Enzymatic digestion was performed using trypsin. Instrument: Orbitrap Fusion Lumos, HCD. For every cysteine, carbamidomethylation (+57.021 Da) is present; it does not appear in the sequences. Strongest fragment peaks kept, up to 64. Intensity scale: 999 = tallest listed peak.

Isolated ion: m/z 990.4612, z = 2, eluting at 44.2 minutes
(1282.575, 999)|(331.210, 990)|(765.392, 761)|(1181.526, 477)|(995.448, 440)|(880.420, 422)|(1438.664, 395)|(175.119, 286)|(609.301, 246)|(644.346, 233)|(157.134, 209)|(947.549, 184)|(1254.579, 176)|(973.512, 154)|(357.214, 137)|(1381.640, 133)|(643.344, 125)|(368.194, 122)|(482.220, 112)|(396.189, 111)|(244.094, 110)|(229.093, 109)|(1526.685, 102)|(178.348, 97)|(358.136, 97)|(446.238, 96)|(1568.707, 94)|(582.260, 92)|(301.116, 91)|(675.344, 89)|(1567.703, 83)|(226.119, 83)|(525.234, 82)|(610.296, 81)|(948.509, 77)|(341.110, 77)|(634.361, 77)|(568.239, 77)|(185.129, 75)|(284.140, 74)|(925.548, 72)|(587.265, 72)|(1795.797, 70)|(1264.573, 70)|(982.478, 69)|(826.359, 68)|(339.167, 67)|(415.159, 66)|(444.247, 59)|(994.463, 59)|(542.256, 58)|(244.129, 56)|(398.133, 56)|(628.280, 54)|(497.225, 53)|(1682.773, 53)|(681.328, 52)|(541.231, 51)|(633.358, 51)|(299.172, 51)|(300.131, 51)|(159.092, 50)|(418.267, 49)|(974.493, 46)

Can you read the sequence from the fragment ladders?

Given a precursor m/z of 990.4612 and a charge of 2+, the neutral mass equals 1978.908 Da.

Reading the y ions from the C-terminus, with water plus a proton (19.018) as the start:
y1 175.119: +156.101 = R
y? 331.210: +156.091 = a gap that fits R, or G + V (order open)
y? 446.238: +115.028 = D
y? 609.301: +163.063 = Y
y? 765.392: +156.091 = a gap that fits R, or G + V (order open)
y? 880.420: +115.028 = D
y? 995.448: +115.028 = D
y? 1181.526: +186.078 = W
y? 1282.575: +101.049 = T
y? 1381.640: +99.065 = V
y? 1438.664: +57.024 = G
y? 1567.703: +129.039 = E
y? 1795.797: +228.094 = a gap that fits D + L/I, or E + V, or M + P, or N + N (order open)
MH+ minus the last y ion: 184.12 = a gap that fits A + L/I (order open)

The b ions, taken from the N-terminus, build up from a proton (1.007):
b2 185.129: +184.122 = a gap that fits A + L/I (order open)
b? 299.172: +114.043 = maybe N, or G + G
b? 542.256: +243.084 = a gap that fits D + Q, or E + N, or G + W (order open)

Joining the ladders at b 299.172 and y 1567.703: 114.05 = N

Combined: [184.122][114.043]NEGVTWDD[156.091]YD[156.091]R. These steps give only the mass of each gap.

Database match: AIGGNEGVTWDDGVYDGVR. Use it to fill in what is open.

AI weighs 184.121, for the gap of 184.122.
GG weighs 114.043, for the gap of 114.043.
GV weighs 156.090, for the gap of 156.091.
GV weighs 156.090, for the gap of 156.091.
Whole peptide: calculated 1978.902 Da, measured 1978.908.

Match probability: 99%
Assignments:
175.119: y1
331.210: y3
446.238: y4
609.301: y5
765.392: y7
880.420: y8
995.448: y9
1181.526: y10
1282.575: y11
1381.640: y12
1438.664: y13
1567.703: y14
1795.797: y17
185.129: b2
299.172: b4
542.256: b6
1264.573: y11-H2O
396.189: b5-NH3
525.234: b6-NH3
681.328: b8-NH3
157.134: a2
229.093: int(GGN)
244.094: int(NE)
301.116: int(GNE)
358.136: int(GGNE)
159.092: immonium W
1568.707: y14 isotope